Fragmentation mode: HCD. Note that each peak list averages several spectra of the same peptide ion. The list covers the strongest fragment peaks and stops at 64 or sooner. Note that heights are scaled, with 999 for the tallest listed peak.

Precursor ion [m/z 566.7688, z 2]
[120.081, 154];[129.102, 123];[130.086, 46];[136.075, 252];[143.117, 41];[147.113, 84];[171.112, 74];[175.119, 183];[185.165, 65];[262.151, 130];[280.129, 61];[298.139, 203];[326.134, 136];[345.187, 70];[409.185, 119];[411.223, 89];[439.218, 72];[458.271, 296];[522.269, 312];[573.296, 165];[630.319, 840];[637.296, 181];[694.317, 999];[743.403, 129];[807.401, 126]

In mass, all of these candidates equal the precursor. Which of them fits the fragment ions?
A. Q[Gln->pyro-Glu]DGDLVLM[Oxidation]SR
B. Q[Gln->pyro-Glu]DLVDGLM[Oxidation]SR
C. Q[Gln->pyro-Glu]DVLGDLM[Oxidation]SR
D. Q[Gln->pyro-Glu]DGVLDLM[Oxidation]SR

Answer C: Q[Gln->pyro-Glu]DVLGDLM[Oxidation]SR. Matched b and y fragment ions: 4 for A, 6 for B, 9 for C and 5 for D.

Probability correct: 0.99
Peak identities: 175.12 [y1 +R], 262.15 [y2 +S], 409.19 [y3 +M[Oxidation]], 522.27 [y4 +L], 637.30 [y5 +D], 694.32 [y6 +G], 807.40 [y7 +L], 326.13 [b3 +Q[Gln->pyro-Glu]DV], 439.22 [b4 +L], 345.19 [y3-64], 458.27 [y4-64], 573.30 [y5-64], 630.32 [y6-64], 743.40 [y7-64], 298.14 [a3], 411.22 [a4], 143.12 [internal LG-28], 171.11 [internal LG]